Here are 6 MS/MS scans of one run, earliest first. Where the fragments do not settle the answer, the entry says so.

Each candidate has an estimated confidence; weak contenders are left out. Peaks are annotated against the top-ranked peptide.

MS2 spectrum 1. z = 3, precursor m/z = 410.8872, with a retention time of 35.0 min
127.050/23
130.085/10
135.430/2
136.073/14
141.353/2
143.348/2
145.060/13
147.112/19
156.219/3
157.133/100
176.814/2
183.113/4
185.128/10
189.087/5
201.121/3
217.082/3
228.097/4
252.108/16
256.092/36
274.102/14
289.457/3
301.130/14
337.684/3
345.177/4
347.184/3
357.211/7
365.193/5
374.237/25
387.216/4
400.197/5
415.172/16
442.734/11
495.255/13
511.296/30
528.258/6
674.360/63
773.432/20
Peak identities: 674.360 y5; 773.432 y6; 147.112 y1; 136.073 immonium Y; 130.085 y1-17; 528.258 int HQVY; 365.193 int VHQ; 387.216 y6^2+; 337.684 y5^2+
Candidate sequences:
1. GVSVDVHQVYK [probable]

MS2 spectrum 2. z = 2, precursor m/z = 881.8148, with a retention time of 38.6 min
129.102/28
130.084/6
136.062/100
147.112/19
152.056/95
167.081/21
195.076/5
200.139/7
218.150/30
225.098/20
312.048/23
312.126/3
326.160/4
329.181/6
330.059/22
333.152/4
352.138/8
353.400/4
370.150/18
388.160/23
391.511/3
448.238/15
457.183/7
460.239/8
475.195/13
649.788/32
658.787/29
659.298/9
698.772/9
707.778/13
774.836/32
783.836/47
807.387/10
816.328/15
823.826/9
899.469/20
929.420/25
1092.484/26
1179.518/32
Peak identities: 218.150 y2; 129.102 y1-18; 388.160 b3; 147.112 y1; 370.150 b3-18; 448.238 y4; 475.195 b4; 707.778 y12-98^2+; 457.183 b4-18; 200.139 y2-18; 329.181 y3-18; 130.084 y1-17
Candidate sequences:
1. YSHSYLS[+79.9663]DS[+79.9663]DTEAK [uncertain]
2. YSHSY[+79.9663]LS[+79.9663]DSDTEAK [outside chance]
3. YSHSY[+79.9663]LSDS[+79.9663]DTEAK [outside chance]
Positional isomers that this scan does not fully resolve.

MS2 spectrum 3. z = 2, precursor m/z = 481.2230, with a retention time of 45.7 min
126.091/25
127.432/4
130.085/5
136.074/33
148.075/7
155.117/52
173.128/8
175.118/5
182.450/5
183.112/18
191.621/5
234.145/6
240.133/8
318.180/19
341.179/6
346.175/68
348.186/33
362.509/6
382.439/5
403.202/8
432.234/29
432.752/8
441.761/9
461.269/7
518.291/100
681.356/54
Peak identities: 518.291 y6; 346.175 b3-98; 681.356 y7; 348.186 y4; 136.074 immonium Y; 432.234 parent-98^2+; 183.112 b2-98; 403.202 b4-98; 461.269 y5; 234.145 y2; 341.179 y7^2+; 130.085 y1-17
Candidate sequences:
1. S[+79.9663]LYGLGGSK [secure]

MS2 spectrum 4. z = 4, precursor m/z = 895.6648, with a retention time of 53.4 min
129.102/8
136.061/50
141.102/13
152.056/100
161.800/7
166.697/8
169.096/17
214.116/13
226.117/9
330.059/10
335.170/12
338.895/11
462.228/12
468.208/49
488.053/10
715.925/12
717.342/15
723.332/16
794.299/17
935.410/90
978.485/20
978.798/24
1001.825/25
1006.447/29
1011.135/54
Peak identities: 462.228 y4
Candidate sequences:
1. RPWEGKTAAS[+79.9663]PQYSEPESSEPLEAKQGPETGR [outside chance]
2. GGAGPSPASHGPT[+79.9663]HGPSDPRTC[+57.0215]LPGRGAGGMRPHGR [outside chance]
3. RPWEGKTAASPQY[+79.9663]SEPESSEPLEAKQGPETGR [outside chance]
4. RPWEGKT[+79.9663]AASPQYSEPESSEPLEAKQGPETGR [outside chance]

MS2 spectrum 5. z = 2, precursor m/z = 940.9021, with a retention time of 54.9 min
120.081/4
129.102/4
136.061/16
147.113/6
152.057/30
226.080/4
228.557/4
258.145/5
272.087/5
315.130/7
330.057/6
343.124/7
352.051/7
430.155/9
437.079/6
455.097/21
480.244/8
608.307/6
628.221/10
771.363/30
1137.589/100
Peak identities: 1137.589 y10; 771.363 y6; 430.155 b5-98; 480.244 y4; 343.124 b4-98; 352.051 b3-18; 608.307 y5; 147.113 y1; 272.087 b3-98; 258.145 y2-18; 129.102 y1-18; 120.081 immonium F
Candidate sequences:
1. SDS[+79.9663]ASSEPVGIYQGFEK [uncertain]
2. S[+79.9663]DSASSEPVGIYQGFEK [outside chance]
3. SDSAS[+79.9663]SEPVGIYQGFEK [outside chance]
4. SDSASS[+79.9663]EPVGIYQGFEK [outside chance]
Positional isomers that this scan does not fully resolve.

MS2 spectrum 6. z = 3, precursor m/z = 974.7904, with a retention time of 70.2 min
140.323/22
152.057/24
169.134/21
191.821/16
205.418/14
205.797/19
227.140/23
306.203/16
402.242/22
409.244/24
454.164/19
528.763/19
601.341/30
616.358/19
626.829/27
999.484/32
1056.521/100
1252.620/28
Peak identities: 1056.521 y9; 999.484 y8; 601.341 y5; 1252.620 y11; 626.829 y11^2+; 409.244 b4-18; 227.140 b2; 402.242 y3; 528.763 y9^2+
Candidate sequences:
1. [+42.0106]-ALVTVSRS[+79.9663]PPGSGAST[+79.9663]PVGPWDQAVQR [outside chance]
2. [+42.0106]-ALVT[+79.9663]VSRS[+79.9663]PPGSGASTPVGPWDQAVQR [outside chance]
3. [+42.0106]-ALVTVSRS[+79.9663]PPGS[+79.9663]GASTPVGPWDQAVQR [outside chance]
4. [+42.0106]-ALVT[+79.9663]VSRSPPGSGAST[+79.9663]PVGPWDQAVQR [outside chance]
Positional isomers that this scan does not fully resolve.

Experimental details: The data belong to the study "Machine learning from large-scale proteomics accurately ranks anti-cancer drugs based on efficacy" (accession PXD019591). Taxonomy: Homo sapiens. The sample: material: cancer cell line. Digestion of the proteins employed trypsin. Tandem mass spectra were obtained on Q Exactive Plus.